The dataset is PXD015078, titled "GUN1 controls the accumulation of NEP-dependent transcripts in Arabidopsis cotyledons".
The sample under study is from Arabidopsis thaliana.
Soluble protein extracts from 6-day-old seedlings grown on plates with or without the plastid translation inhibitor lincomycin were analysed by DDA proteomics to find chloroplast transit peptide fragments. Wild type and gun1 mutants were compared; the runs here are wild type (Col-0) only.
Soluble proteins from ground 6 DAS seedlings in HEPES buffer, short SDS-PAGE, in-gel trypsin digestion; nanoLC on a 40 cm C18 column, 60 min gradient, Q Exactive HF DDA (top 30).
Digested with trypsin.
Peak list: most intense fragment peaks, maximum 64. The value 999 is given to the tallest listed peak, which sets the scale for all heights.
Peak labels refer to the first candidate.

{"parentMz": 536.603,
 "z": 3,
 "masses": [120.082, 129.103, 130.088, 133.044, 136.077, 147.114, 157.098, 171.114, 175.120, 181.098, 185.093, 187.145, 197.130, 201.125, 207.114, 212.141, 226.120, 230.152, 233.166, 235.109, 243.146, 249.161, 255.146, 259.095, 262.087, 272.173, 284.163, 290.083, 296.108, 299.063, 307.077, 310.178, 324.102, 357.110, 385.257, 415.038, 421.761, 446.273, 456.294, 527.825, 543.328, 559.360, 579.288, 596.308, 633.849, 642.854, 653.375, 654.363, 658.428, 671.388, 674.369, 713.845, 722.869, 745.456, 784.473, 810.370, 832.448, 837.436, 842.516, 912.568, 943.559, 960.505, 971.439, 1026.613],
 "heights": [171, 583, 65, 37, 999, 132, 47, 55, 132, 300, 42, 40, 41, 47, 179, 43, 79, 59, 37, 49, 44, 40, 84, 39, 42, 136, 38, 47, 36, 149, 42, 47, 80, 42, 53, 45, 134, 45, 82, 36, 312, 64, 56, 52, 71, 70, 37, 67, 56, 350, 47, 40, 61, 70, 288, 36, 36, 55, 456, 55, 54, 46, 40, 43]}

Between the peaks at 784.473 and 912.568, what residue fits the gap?
The spacing of 128.095 matches lysine (K), whose residue mass is 128.095.

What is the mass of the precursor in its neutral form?
Subtract 1.00728 from the m/z and multiply the result by 3: 1606.787 Da.

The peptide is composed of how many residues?
Peptide length = 13 residues.

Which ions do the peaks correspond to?
ion	m/z
immonium C(cam)	133.044
immonium Y	136.077
y1	175.120
int. NK	243.146
y2-NH3	255.146
int. EE	259.095
int. C(+57.02)E-CO	262.087
y2	272.173
int. C(+57.02)E	290.083
a2	296.108
b2	324.102
y3	385.257
y4	456.294
y5	543.328
y11-H2O(2+)	633.849
y11(2+)	642.854
y6-H2O	653.375
y6-NH3	654.363
y6	671.388
y12(2+)	722.869
y7	784.473
y8	912.568
y9	1026.613

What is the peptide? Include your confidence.
YC(+57.02)EENKLQSALPR
Assignment confidence: confident

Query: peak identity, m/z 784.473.
m/z 784.473, ion y7, the last 7 residues (LQSALPR), charge 1+.

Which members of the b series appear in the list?
b2.

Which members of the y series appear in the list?
y1, y2, y3, y4, y5, y6, y7, y8, y9, y11 and y12.

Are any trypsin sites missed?
Number missed: 1, directly after K6.